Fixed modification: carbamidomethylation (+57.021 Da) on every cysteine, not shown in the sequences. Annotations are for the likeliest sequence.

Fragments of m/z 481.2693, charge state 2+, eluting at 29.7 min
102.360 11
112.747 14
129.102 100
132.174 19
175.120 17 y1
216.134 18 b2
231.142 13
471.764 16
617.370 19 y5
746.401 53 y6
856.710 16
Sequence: SKETVLER (prob. 0.55) or KSEISELR (prob. 0.25)
Measured neutral mass: 960.524 Da

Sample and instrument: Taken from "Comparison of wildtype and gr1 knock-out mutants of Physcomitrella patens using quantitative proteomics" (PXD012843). Taxonomy: Physcomitrium patens. For digestion, trypsin was used. Which instrument and fragmentation? Q Exactive and HCD.